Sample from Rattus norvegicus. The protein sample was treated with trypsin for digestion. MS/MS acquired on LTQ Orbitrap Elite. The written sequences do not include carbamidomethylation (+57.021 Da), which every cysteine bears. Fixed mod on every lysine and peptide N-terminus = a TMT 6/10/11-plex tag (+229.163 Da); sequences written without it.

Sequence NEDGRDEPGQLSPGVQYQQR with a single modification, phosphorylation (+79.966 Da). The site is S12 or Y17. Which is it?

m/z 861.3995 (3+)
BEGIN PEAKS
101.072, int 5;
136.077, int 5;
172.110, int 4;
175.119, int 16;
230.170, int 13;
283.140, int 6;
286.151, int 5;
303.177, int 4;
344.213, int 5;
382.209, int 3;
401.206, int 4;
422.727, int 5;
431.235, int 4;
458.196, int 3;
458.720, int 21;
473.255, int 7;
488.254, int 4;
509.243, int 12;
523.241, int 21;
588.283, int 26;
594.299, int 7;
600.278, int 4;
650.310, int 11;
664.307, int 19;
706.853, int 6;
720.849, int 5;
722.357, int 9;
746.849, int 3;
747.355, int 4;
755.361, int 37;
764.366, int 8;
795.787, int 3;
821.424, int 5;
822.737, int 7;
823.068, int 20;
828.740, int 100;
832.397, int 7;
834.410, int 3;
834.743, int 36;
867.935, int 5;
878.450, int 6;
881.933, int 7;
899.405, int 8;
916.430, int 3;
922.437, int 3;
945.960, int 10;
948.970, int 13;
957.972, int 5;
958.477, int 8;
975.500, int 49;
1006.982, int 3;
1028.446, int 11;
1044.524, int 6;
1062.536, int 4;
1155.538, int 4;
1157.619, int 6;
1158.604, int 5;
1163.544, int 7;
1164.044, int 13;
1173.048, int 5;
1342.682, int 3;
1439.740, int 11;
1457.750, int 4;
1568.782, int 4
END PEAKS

So it is S12: NEDGRDEPGQLS[Phospho]PGVQYQQR. S12 fits y4 at 594.299, y5 at 722.357 and y8 at 975.500; the alternative, Y17, fails to.

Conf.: high, 99%
Matched peaks: 101.072 is Q immonium | 136.077 is Y immonium | 175.119 is y1 | 230.170 is cleaved tag | 283.140 is PGQ internal | 286.151 is y2-NH3 | 303.177 is y2 | 344.213 is b1 | 382.209 is PGVQ internal | 401.206 is b5^2+ | 431.235 is y3 | 458.196 is EDGR internal | 458.720 is b6^2+ | 473.255 is b2 | 488.254 is y8^2+ | 523.241 is b7^2+ | 588.283 is b3 | 594.299 is y4 | 600.278 is b9^2+ | 664.307 is b10^2+ | 720.849 is b11^2+ | 722.357 is y5 | 755.361 is b12-H3PO4^2+ | 821.424 is y6 | 828.740 is precursor-H3PO4^3+ | 832.397 is b14-H3PO4^2+ | 878.450 is y7 | 881.933 is b15-H3PO4^2+ | 899.405 is b6-NH3 | 916.430 is b6 | 945.960 is b16-H3PO4^2+ | 948.970 is y17-H3PO4^2+ | 958.477 is y8-NH3 | 975.500 is y8 | 1028.446 is b7-NH3 | 1044.524 is y9-H3PO4 | 1342.682 is y12-H3PO4 | 1439.740 is y13-H3PO4 | 1568.782 is y14-H3PO4